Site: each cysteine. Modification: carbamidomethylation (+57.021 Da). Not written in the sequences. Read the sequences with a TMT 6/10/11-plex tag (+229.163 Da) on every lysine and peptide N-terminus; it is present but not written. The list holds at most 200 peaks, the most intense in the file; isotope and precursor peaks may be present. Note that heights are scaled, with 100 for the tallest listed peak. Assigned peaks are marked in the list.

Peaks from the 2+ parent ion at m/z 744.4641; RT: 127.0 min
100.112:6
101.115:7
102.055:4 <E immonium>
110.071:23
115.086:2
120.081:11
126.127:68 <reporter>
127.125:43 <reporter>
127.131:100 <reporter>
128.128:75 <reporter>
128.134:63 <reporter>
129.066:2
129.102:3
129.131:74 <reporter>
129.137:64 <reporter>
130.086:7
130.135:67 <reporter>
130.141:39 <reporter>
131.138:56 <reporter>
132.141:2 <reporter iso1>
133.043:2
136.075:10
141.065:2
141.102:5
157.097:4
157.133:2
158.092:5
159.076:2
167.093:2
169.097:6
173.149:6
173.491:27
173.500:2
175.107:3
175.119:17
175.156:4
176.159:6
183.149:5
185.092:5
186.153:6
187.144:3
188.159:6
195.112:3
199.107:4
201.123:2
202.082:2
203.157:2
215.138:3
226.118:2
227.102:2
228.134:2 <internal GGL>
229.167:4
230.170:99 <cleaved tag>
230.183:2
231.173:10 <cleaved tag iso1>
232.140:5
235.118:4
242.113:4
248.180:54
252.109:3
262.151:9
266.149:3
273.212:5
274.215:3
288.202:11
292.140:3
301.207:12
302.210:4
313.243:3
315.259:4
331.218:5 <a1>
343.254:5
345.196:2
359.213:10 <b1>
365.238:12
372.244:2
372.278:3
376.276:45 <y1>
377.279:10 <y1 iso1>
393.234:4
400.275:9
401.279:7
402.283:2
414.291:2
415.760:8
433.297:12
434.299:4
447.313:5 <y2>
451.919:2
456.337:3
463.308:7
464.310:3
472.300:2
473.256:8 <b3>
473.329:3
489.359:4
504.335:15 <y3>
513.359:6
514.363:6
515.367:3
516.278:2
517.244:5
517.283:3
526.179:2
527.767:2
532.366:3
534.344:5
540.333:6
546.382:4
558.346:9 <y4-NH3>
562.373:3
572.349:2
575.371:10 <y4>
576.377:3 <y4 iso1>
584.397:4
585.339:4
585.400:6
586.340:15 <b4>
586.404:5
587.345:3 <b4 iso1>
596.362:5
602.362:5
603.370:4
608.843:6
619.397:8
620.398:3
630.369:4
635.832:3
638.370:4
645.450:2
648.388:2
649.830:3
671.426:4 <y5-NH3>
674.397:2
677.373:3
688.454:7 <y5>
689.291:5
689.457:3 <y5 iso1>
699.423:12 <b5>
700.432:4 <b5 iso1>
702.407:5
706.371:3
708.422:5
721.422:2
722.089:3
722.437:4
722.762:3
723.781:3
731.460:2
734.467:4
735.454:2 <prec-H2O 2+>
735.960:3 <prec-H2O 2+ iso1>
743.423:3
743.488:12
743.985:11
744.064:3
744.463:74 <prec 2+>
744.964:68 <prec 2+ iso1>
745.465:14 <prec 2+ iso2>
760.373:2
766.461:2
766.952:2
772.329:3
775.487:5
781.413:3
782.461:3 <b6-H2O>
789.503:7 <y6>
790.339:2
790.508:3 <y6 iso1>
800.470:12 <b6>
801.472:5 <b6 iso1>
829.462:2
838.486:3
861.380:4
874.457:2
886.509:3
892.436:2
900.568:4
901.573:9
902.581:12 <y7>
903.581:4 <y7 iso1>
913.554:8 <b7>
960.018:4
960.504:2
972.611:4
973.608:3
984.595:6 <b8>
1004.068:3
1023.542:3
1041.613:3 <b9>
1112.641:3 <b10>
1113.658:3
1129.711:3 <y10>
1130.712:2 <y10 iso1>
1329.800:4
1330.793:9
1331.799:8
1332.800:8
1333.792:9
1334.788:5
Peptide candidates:
* EGGLLTLAGAK - 99%
Monoisotopic mass: 1486.9125 Da
Mass error: +0.8 ppm
Explained intensity: 61%
Backbone bonds with an ion: 9 of 10
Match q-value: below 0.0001
Precursor neutral mass: 1486.914 Da

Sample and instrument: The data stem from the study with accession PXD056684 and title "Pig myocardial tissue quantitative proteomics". Sample source (organism): Sus scrofa domesticus. Cleavage enzyme: trypsin. Mass spectrometer Orbitrap Fusion, fragmentation HCD.